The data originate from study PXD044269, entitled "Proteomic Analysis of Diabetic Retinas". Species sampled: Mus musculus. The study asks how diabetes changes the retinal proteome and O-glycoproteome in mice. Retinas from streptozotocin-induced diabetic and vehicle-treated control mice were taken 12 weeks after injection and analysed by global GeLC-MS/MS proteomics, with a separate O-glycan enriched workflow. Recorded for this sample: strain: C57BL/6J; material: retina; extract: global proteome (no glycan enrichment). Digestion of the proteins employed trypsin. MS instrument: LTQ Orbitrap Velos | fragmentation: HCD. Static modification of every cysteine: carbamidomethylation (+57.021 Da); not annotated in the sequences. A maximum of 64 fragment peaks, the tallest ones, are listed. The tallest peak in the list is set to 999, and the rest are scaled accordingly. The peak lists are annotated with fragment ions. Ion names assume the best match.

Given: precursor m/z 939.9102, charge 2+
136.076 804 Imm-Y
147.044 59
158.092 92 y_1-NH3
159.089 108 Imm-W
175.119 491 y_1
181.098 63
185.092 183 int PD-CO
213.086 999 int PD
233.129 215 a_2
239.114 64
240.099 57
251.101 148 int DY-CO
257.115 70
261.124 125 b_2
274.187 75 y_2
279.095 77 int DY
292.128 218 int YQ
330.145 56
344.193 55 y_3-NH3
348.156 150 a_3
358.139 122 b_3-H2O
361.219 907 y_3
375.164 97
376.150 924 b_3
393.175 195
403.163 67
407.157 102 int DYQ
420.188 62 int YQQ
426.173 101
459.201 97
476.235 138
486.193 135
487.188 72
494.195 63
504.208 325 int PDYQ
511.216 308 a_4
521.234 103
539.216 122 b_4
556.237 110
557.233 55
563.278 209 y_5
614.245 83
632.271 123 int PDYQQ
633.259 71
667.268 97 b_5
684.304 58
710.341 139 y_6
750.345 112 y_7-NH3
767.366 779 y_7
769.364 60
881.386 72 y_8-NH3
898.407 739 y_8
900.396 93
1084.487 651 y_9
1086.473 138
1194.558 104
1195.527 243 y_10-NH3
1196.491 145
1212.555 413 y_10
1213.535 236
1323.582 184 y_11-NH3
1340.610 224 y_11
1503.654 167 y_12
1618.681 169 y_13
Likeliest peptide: YPDYQQWMGFSDSVR
Match probability: 0.99
Mods: none
Molecular formula: C85H115N21O26S
Precursor error: +0.8 ppm
Cleavages seen: 12 of 14
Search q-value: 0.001
Order not shown by the fragments: Y1-P2, S11-D12